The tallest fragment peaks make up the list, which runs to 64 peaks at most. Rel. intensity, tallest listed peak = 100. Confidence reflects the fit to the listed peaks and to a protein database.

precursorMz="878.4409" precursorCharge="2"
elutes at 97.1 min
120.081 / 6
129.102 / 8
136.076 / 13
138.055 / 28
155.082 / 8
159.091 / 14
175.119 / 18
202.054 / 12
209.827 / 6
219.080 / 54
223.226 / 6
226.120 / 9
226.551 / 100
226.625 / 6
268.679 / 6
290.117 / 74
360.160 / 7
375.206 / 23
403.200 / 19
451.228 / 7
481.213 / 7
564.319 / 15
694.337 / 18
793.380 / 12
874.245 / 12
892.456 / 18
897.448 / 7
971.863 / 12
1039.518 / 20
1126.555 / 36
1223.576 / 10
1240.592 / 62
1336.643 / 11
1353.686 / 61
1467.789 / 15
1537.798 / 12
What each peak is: 175.119 (y1), 451.228 (y3), 564.319 (y4), 793.380 (y6), 892.456 (y7), 1039.518 (y8), 1126.555 (y9), 1240.592 (y10), 1353.686 (y11), 1537.798 (y13), 219.080 (b2), 290.117 (b3), 403.200 (b4), 1223.576 (y10-NH3), 1336.643 (y11-NH3), 155.082 (b2-CH4SO), 226.120 (b3-CH4SO), 375.206 (a4), 120.081 (imm F)
Proposed peptide: AM[+15.9949]AILNSFVNDIFER
Certainty: 99%
Modifications: oxidation on M2
Molecular formula: C78H122N20O24S
Calculated monoisotopic mass: 1754.8662 Da
Intensity explained: 63%
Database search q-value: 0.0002
Neutral mass: 1754.867 Da
Order not shown by the fragments: A1-M2, N10-D11, F13-E14

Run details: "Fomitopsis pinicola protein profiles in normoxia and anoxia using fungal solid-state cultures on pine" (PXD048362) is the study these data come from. The sample material stems from Fomitopsis pinicola. The protease used was trypsin. The instrument used was Orbitrap Exploris 480.